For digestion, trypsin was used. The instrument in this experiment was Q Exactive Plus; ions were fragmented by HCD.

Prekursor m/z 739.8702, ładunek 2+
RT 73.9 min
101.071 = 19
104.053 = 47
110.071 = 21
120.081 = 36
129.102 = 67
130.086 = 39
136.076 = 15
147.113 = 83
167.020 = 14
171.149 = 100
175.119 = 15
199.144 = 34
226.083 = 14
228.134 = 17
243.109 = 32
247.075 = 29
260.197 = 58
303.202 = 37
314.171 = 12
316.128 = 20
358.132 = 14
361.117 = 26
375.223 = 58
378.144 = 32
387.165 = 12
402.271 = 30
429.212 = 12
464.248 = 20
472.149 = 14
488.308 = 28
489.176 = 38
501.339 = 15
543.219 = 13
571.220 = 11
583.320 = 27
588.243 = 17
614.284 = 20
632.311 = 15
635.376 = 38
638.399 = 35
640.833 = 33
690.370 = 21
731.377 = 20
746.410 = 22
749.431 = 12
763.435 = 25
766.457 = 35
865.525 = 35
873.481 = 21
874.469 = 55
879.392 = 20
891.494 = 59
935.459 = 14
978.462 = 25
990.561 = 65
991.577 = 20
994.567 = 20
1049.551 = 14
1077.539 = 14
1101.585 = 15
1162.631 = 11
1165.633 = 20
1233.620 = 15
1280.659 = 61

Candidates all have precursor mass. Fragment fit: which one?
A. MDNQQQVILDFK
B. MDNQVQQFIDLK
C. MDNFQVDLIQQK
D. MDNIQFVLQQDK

MDNQVQQFIDLK, labeled B. Matches (b and y ions) = 6 for A, 12 for B, 3 for C and 3 for D.

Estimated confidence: confident, 99%
What each peak is:
147.11  y1
129.10  y1-H2O
990.56  y8
891.49  y7
375.22  y3
260.20  y2
874.47  y7-NH3
104.05  imm M
130.09  y1-NH3
635.38  y5
489.18  b4
120.08  imm F
243.11  int NQ
247.08  b2
488.31  y4
361.12  b3
763.44  y6
746.41  y6-NH3
873.48  y7-H2O
101.07  imm Q
588.24  b5
228.13  int QV
1101.59  y9-NH3
358.13  int DNQ
472.15  b4-NH3
571.22  b5-NH3